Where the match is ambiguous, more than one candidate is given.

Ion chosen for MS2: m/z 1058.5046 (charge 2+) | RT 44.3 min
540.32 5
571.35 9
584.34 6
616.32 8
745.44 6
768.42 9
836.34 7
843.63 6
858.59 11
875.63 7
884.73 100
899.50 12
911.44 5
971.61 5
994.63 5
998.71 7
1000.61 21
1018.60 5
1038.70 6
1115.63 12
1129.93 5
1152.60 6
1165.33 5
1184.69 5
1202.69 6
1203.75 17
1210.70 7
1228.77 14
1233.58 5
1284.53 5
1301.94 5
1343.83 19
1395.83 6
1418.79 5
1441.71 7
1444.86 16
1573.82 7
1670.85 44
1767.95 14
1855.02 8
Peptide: TC[Carbamidomethyl]SPPETDLDAALEWLAAR (99%)
Chemical formula: C91H142N24O32S
Theoretical neutral mass: 2114.9943 Da
Intensity explained: 63%
Bonds covered: 11 of 18
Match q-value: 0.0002
Peak annotations:
540.32 5 unknown
571.35 9 unknown
584.34 6 unknown
616.32 8 y5
745.44 6 unknown
768.42 9 unknown
836.34 7 unknown
843.63 6 unknown
858.59 11 y7
875.63 7 y16-H2O^2
884.73 100 y16^2
899.50 12 unknown
911.44 5 unknown
971.61 5 unknown
994.63 5 unknown
998.71 7 unknown
1000.61 21 y9
1018.60 5 unknown
1038.70 6 unknown
1115.63 12 y10
1129.93 5 unknown
1152.60 6 unknown
1165.33 5 unknown
1184.69 5 unknown
1202.69 6 unknown
1203.75 17 unknown
1210.70 7 y11-H2O
1228.77 14 y11
1233.58 5 unknown
1284.53 5 unknown
1301.94 5 unknown
1343.83 19 y12
1395.83 6 unknown
1418.79 5 unknown
1441.71 7 unknown
1444.86 16 y13
1573.82 7 y14
1670.85 44 y15
1767.95 14 y16
1855.02 8 y17

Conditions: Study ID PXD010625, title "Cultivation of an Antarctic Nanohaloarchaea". The study cultivates the Antarctic nanohaloarchaeon Candidatus Nanohaloarchaeum antarcticus and shows it depends on the haloarchaeal host Halorubrum lacusprofundi. Proteomics of an enrichment co-culture rich in the nanohaloarchaeon assessed its metabolic pathways and the very large SPEARE protein. Protein from one culture was separated by gel electrophoresis into molecular-weight slices, and each slice was analysed. Experimental condition: run type: fraction series; organism: Candidatus Nanohaloarchaeum antarcticus with Halorubrum lacusprofundi (enrichment co-culture); material: cells (whole cell protein extract); extract: SDS-PAGE gel slice, in-gel trypsin digest; fraction: gel slice 52-95 kDa. The protein sample was treated with trypsin for digestion. Spectra from Orbitrap Fusion Lumos. Fragment tolerance: 0.5 m/z.